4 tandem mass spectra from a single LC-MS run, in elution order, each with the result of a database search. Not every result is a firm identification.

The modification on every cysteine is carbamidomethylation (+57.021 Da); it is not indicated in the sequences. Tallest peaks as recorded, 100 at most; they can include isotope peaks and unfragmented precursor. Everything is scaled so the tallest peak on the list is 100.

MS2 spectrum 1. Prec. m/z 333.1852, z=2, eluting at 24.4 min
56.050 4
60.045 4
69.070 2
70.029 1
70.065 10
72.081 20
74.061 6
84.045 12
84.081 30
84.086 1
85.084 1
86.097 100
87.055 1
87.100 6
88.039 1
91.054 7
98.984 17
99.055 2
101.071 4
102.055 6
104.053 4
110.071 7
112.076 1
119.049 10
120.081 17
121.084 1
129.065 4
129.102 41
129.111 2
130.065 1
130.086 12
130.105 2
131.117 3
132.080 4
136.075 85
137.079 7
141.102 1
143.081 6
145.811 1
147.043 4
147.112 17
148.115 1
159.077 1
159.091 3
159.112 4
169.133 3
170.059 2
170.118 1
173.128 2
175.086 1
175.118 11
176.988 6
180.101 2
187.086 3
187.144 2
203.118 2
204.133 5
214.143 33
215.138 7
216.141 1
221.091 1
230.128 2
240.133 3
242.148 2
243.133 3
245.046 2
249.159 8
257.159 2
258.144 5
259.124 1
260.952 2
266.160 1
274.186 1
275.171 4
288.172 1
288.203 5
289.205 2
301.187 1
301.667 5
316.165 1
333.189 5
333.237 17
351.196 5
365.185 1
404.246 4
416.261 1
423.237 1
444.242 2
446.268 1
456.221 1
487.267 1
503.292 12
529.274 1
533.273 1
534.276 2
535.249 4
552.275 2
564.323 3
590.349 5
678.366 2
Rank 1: TAAFAGK
Est. probability: 65%
Interpreted peaks: y1+ = 147.112; y2+ = 204.133; y3+ = 275.171; y6+ = 564.323; y1-H2O+ = 129.102; y1-NH3+ = 130.086; y3-H2O+ = 257.159; y3-NH3+ = 258.144; a1+ = 74.061; imm(K-NH3) = 84.081; imm(F) = 120.081; imm(K-NH3) isotope = 85.084; imm(F) isotope = 121.084; y1+ isotope = 148.115

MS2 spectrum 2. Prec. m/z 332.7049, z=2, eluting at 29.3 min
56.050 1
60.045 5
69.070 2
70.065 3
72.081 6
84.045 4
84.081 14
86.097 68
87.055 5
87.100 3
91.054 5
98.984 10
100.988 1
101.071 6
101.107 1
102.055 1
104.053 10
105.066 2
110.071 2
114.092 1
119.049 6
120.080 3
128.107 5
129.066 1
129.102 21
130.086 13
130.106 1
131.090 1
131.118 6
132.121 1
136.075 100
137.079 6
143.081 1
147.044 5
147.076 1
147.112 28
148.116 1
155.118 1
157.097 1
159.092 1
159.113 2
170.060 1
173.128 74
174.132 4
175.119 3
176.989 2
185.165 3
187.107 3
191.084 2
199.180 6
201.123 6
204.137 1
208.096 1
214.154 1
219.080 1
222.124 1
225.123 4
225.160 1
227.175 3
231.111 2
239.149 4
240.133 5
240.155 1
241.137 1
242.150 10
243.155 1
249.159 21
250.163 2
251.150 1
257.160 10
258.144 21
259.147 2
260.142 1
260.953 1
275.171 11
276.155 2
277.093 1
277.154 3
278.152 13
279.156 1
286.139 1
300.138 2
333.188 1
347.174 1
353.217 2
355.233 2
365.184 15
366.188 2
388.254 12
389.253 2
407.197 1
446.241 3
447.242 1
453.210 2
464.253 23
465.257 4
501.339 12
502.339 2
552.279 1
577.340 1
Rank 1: none found

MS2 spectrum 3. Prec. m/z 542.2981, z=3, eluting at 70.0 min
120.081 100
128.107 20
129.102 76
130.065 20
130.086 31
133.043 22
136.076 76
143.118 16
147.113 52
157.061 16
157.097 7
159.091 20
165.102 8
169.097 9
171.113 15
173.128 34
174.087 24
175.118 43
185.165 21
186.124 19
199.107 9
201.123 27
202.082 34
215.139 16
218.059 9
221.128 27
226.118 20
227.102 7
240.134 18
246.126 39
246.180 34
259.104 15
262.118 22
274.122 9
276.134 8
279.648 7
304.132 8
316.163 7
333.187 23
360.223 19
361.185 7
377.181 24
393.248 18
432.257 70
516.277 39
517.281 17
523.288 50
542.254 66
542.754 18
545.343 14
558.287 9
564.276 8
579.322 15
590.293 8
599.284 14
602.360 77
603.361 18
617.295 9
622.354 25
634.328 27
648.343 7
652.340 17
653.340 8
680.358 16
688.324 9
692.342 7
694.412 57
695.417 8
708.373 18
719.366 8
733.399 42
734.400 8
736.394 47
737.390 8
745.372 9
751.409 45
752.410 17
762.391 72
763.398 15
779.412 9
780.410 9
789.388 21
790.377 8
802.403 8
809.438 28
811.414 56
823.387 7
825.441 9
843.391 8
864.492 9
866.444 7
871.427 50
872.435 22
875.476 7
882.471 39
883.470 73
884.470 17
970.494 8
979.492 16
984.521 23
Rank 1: none found

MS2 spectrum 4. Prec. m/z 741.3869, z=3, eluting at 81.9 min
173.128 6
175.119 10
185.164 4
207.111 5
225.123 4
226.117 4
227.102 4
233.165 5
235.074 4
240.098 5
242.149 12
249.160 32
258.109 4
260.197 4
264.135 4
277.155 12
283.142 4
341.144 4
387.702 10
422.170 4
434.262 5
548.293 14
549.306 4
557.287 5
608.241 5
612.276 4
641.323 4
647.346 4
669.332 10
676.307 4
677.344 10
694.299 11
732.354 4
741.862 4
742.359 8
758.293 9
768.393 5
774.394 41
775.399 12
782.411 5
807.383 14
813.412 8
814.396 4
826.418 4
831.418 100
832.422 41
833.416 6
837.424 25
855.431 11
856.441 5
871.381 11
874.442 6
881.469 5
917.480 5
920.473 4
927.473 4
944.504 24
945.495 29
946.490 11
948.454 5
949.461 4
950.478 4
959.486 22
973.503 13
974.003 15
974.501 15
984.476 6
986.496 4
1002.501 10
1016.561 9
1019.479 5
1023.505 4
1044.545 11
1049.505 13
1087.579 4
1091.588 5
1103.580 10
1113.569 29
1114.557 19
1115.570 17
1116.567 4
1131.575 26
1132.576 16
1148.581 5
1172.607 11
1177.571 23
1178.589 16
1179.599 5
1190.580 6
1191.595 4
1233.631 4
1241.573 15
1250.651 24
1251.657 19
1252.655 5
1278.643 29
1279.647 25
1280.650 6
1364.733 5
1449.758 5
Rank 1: no reliable match

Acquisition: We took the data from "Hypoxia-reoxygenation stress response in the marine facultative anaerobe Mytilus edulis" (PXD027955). The biological source of the sample is Mytilus edulis. Recorded for this sample: material: digestive gland mitochondria; extract: phosphoprotein enrichment; treatment: normoxic control. The proteins had been digested by trypsin. The spectra were recorded on Q Exactive.